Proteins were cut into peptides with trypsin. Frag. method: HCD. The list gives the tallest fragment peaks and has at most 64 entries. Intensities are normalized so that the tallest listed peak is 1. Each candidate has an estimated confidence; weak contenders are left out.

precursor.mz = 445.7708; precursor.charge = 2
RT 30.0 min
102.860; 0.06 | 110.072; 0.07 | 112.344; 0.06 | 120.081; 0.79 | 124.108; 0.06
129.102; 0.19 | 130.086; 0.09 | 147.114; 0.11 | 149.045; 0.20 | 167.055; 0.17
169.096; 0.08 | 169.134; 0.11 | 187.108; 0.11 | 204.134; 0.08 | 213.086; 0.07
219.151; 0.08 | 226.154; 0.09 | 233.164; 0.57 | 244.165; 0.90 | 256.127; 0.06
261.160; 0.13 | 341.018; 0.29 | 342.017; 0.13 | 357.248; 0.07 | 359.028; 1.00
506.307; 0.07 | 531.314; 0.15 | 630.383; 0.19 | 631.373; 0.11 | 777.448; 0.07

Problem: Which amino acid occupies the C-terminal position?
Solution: Lysine, symbol K.

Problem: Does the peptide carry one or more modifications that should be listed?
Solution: Nope.

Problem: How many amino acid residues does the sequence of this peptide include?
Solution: 8 amino acid residues.

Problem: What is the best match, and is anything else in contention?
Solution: {"LFVSSIPK": 0.99}

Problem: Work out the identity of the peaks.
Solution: y1 147.114, y2 244.165, y3 357.248, y5 531.314, y6 630.383, y7 777.448, b2 261.160, y1-18 129.102, y1-17 130.086, y2-18 226.154, a2 233.164, int(VS-18) 169.096, int(VS) 187.108, Imm-F 120.081